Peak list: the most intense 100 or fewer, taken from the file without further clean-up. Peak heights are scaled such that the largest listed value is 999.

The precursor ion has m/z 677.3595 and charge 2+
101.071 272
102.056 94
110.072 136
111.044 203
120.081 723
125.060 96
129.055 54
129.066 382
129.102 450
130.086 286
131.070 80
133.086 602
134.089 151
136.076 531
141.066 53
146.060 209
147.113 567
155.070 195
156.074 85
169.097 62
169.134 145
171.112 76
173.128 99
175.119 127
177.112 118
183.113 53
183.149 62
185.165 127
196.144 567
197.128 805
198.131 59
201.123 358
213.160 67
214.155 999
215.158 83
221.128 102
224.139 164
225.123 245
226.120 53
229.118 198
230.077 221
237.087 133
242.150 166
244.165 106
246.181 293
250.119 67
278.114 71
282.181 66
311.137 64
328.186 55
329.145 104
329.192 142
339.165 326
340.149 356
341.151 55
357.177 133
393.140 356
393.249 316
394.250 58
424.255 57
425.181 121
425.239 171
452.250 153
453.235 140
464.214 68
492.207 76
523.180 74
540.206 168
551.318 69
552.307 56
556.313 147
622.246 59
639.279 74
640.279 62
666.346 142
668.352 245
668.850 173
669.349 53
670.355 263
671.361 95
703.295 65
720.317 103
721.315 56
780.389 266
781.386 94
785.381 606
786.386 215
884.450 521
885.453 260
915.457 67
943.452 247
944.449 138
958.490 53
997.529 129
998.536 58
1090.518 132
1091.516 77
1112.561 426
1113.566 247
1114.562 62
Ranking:
  QIDLVDNYFVK 99%
Elemental formula: C63H96N14O19; Calculated mass: 1352.6976 Da; Precursor mass error: +5.0 ppm; Share of listed intensity explained: 68%; Backbone bonds with an ion: 9 of 10; Protein's organism: Homo sapiens; Observed mass: 1352.704 Da; Order taken from the database: Q1-I2
Labelled peaks:
a1	101.071
immonium F	120.081
y1-H2O	129.102
y1-NH3	130.086
immonium Y	136.076
y1	147.113
internal LV-CO	185.165
internal ID-CO	201.123
internal LV	213.160
a2	214.155
a2 13C	215.158
b2-H2O	224.139
b2-NH3	225.123
internal ID	229.118
internal DN	230.077
b2	242.150
y2	246.181
internal NY-CO	250.119
internal NY	278.114
internal YF	311.137
internal DLV	328.186
internal VDN	329.145
b3-H2O	339.165
b3-NH3	340.149
b3-NH3 13C	341.151
b3	357.177
internal DNY	393.140
y3	393.249
y3 13C	394.250
internal NYF	425.181
b4-H2O	452.250
b4-NH3	453.235
internal VDNY	492.207
internal DNYF	540.206
b5-H2O	551.318
b5-NH3	552.307
y4	556.313
b6-H2O	666.346
p-H2O(2+)	668.352
p-H2O(2+) 13C	668.850
p-H2O(2+) 13C2	669.349
y5	670.355
y5 13C	671.361
b7-H2O	780.389
b7-H2O 13C	781.386
y6	785.381
y6 13C	786.386
y7	884.450
y7 13C	885.453
b8-H2O	943.452
b8-H2O 13C	944.449
y8	997.529
y8 13C	998.536
b9-H2O	1090.518
b9-H2O 13C	1091.516
y9	1112.561
y9 13C	1113.566
y9 13C2	1114.562

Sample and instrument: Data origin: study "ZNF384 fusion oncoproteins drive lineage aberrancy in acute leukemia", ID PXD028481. Species sampled: Homo sapiens. Proteolysis was carried out with trypsin. MS instrument: Q Exactive | fragmentation: HCD.